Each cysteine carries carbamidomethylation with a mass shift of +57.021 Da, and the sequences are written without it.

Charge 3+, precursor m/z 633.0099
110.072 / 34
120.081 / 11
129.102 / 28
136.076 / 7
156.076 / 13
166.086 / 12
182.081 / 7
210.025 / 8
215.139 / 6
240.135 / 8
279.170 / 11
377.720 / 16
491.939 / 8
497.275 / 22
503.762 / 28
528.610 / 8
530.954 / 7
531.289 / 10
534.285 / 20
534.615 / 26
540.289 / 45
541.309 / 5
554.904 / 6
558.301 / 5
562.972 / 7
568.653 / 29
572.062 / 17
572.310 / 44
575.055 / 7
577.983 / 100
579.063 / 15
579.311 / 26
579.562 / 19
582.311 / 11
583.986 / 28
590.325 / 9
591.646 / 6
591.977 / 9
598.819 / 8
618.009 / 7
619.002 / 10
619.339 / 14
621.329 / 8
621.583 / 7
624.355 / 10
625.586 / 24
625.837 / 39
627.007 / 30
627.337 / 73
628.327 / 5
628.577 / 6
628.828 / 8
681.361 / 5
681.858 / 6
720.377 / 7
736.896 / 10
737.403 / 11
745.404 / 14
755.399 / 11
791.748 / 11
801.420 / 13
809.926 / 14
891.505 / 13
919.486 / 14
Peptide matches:
- RRLQAEHDRQAKELF | 99%
Molecular formula: C81H133N29O24
Monoisotopic mass: 1896.0078 Da
Error: +0.0 ppm
Backbone bonds with an ion: 7 of 14
Protein: ERC protein 2 (ERC2, O15083)
Order not fixed by the main ion series: R1-E6, R9-A11
Annotation: {"p-NH3+++": 627.337, "immonium H": 110.072, "p-H2O+++": 627.007, "b8++": 503.762, "b6++": 377.720, "b12++": 745.404, "b13++": 809.926, "b7": 891.505, "b13-NH3++": 801.420, "y1": 166.086, "b6-NH3": 737.403, "y2": 279.170, "immonium F": 120.081, "b12-NH3++": 736.896, "y5-NH3": 590.325, "b11++ isotope": 681.858, "b11++": 681.361}

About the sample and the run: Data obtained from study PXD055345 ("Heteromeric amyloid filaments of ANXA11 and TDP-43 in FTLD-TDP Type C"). The sample comes from Homo sapiens. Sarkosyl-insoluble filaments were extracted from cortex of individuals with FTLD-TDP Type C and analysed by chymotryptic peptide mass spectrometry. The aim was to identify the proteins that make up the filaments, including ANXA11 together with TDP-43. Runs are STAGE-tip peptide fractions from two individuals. Protease used: chymotrypsin. Spectra were acquired by HCD fragmentation; the instrument was Q Exactive Plus.